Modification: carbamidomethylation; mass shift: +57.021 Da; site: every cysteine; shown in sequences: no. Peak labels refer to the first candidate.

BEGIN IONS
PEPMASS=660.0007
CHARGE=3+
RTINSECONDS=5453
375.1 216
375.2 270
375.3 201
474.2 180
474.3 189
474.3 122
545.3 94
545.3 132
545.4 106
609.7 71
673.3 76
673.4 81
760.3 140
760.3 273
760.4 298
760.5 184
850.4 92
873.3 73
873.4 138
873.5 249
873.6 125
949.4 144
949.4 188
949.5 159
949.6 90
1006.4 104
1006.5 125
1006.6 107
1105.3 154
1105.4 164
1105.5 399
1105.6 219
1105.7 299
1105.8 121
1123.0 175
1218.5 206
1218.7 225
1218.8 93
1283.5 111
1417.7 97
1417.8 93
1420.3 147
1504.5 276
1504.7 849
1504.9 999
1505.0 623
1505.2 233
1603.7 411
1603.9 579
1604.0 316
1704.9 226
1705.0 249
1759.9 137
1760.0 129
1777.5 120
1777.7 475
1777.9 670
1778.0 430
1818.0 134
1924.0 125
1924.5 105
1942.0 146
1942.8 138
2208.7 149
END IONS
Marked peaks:
y3 +NNK	375.2
y4 +V	474.3
y5 +A	545.3
y6 +Q	673.4
y7 +S	760.4
y8 +I	873.5
y17	1777.9
b8	850.4
b9 +V	949.4
b10 +G	1006.5
b11 +V	1105.5
b12 +I	1218.7
b12^2	609.7
b15 +SQA	1504.9
b16 +V	1603.9
y17-H2O	1759.9
Best hit: SLNDAYDAVGVISQAVNNK
Estimated confidence: 0.99
Runners-up: none close
Mods: none
Molecular formula: C84H136N24O31
Monoisotopic mass: 1976.9803 Da
Mass error: -0.0 ppm
Backbone bonds with an ion: 10 of 18
Protein match: Cell division protein FtsZ (ftsZ, A0AAE2EJT1)
Residues: 267-285
Residues whose order the peaks leave open: S1-L2, N3-A8, N17-K19

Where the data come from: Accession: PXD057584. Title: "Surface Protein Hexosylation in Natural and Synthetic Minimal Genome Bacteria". The study covers Mycoplasmoides genitalium G37 and Mycoplasma mycoides subsp. capri str. GM12. The study tests whether the surface protein hexosylation system, which uses hexoses cleaved from exogenous oligosaccharides, is conserved in minimal-genome mycoplasmas, including the synthetic minimal bacterium JCVI-Syn3A. Membrane-enriched proteins were digested and analysed by LC-MS/MS to find hexosylated peptides and sites. Sample conditions: strain: JCVI-Syn3A; material: membrane-enriched cell fraction; genotype: synthetic minimal genome; medium: SP4 medium with 3 mg/mL maltose; time: stationary phase; extract: trypsin/Lys-C digest, C18 cleanup. The digest was prepared with trypsin. The data come from LTQ Orbitrap Velos Pro. Fragment masses are of low resolution, good to about 0.5 m/z.